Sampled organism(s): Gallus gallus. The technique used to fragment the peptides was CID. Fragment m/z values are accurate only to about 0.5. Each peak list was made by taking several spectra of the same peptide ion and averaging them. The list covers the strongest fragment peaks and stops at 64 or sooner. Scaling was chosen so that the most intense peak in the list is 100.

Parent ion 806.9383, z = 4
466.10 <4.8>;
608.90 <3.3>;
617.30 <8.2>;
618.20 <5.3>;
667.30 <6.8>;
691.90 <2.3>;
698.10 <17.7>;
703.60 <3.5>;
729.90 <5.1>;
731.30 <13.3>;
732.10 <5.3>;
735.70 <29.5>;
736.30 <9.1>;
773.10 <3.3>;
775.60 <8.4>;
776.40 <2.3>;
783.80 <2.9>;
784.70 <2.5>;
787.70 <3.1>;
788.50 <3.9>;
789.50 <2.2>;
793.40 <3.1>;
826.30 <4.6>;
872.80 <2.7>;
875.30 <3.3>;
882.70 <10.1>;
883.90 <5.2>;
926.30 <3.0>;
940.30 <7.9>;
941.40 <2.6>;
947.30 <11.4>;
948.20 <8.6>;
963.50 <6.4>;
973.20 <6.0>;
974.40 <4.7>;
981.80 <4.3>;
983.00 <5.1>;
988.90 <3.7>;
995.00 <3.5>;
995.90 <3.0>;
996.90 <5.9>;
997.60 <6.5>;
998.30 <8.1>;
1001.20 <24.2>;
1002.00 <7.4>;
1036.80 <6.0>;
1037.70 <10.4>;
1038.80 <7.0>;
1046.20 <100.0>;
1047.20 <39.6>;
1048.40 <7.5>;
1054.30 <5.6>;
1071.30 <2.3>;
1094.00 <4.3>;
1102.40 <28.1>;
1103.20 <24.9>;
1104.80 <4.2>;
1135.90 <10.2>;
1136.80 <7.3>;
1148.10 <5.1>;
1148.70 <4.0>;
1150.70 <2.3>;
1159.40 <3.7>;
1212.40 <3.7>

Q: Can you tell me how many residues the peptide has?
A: It contains 28 residues.

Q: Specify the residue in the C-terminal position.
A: Arginine (R)

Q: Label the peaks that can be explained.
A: 775.60: y13(2+); 882.70: y15(2+); 1054.30: y18(2+); 1104.80: y19(2+); 1148.10: y20(2+); 1212.40: y21(2+); 1001.20: y26(3+); 617.30: b11(2+); 947.30: y16(2+) or b25(3+)

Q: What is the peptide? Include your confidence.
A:
1. SHLLDHVQSTDVEITSYVLLALLYKPNR | 99%